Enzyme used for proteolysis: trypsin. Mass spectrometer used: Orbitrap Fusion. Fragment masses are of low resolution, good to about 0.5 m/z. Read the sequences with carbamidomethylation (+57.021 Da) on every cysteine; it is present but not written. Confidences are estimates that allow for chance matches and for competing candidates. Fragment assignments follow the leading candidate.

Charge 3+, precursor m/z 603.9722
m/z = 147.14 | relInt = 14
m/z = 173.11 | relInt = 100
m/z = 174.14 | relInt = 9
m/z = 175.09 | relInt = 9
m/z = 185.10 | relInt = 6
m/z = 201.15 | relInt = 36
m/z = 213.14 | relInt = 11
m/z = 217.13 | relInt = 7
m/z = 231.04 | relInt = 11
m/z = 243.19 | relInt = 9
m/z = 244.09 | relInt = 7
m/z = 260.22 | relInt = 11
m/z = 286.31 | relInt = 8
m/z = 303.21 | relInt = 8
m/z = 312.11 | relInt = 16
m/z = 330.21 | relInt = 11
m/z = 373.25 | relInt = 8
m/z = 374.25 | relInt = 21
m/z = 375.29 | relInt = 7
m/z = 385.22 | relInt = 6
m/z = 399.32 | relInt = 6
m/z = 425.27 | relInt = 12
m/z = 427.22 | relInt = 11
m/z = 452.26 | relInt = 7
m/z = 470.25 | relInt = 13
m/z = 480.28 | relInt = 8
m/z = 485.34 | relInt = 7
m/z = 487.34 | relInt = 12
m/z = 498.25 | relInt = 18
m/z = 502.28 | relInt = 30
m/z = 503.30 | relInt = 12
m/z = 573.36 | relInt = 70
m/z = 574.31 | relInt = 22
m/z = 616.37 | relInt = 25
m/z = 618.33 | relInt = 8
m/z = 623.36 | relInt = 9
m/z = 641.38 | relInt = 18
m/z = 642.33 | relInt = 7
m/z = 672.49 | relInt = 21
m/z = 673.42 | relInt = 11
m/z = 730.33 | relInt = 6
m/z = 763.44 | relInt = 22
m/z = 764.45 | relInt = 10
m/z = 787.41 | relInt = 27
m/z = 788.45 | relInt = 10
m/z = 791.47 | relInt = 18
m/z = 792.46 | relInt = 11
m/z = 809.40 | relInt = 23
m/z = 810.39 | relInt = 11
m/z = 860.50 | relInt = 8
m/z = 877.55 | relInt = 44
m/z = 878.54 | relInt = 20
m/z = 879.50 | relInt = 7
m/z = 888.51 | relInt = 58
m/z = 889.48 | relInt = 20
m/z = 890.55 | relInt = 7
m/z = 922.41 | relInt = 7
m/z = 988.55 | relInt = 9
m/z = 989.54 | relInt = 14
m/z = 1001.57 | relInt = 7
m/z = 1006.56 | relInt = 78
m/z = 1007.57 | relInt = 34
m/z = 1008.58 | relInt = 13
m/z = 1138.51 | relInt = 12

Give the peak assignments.
573.36 y(5), 888.51 y(8), 502.28 y(4), 787.41 y(7), 809.40 b(8), 574.31 y(5) isotope, 374.25 y(3), 672.49 y(6), 889.48 y(8) isotope, 498.25 b(5), 470.25 a(5), 503.30 y(4) isotope, 1138.51 b(11), 213.14 b(2)-H2O, 673.42 y(6) isotope, 810.39 b(8) isotope, 231.04 b(2), 788.45 y(7) isotope, 303.21 y(2), 480.28 b(5)-H2O, 485.34 y(4)-NH3, 922.41 b(9), 375.29 y(3) isotope, 1001.57 y(9), 385.22 b(4)

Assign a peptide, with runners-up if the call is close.
DDGPLPDVITDVAQAQR
Confidence: 99%

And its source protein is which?
Ornithine cyclodeaminase (Nmar_0863, A9A1C4), residues 314 to 330.

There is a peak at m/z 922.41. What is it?
Identity of m/z 922.41: b(9) - the first 9 residues (DDGPLPDVI), charge 1+.